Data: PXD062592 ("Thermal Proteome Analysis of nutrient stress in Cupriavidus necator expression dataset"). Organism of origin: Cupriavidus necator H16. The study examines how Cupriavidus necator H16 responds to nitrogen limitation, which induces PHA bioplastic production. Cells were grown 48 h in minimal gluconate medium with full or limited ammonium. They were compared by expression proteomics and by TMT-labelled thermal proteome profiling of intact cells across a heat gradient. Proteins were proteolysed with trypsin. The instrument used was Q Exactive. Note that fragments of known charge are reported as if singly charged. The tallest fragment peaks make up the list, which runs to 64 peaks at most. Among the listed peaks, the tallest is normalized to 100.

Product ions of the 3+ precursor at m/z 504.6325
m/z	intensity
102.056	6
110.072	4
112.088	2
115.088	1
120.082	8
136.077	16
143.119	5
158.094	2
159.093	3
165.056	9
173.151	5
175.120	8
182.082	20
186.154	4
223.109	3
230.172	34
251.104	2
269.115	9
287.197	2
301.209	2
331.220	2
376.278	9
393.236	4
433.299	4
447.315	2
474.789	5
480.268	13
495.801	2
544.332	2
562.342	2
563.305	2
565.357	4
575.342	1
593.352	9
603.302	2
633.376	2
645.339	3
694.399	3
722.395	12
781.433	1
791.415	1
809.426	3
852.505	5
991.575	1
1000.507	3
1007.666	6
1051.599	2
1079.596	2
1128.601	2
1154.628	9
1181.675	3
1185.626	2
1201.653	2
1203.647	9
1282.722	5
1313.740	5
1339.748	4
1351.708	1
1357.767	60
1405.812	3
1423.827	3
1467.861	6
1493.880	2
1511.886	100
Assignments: none
Proposed sequence: unassigned
Measured neutral mass: 1510.876 Da